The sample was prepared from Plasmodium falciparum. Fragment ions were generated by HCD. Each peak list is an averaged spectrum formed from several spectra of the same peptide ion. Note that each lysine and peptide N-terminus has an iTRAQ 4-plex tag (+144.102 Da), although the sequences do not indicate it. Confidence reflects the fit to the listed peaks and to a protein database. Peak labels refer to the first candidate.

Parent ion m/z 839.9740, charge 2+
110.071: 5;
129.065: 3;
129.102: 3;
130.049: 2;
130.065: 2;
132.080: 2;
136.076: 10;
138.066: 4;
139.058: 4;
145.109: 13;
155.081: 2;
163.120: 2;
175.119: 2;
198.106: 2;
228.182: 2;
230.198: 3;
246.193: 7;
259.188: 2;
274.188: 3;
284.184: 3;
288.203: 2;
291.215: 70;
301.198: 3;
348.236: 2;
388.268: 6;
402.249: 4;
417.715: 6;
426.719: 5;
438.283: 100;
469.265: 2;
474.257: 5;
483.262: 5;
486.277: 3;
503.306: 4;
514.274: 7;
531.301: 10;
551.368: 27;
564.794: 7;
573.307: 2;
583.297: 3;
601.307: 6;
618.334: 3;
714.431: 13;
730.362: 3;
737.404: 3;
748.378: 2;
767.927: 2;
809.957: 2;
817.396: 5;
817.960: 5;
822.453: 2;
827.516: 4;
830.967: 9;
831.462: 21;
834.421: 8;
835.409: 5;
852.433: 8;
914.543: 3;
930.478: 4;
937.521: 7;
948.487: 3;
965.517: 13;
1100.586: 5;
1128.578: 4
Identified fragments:
  291.215 y1 +K
  438.283 y2 +F
  551.368 y3 +I
  714.431 y4 +Y
  827.516 y5 +L
  914.543 y6 +S
  531.301 b3 +RTE
  618.334 b4 +S
  852.433 b6 +FS
  426.719 b6++
  965.517 b7 +L
  483.262 b7++
  1128.578 b8 +Y
  564.794 b8++
  274.188 y1-NH3
  514.274 b3-NH3
  601.307 b4-NH3
  748.378 b5-NH3
  834.421 b6-H2O
  835.409 b6-NH3
  417.715 b6-H2O++
  948.487 b7-NH3
  474.257 b7-H2O++
  503.306 a3
  937.521 a7
  1100.586 a8
  830.967 p-H2O++
  831.462 p-NH3++
  136.076 immonium Y
  145.109 intact tag
Best hit: RTESFSLYIFK
Confidence: 0.99
Runners-up: nothing close
Mods: only the fixed ones | Molecular formula: C74[13C]6H123N17[15N]2O20 | Calculated mass: 1677.9334 Da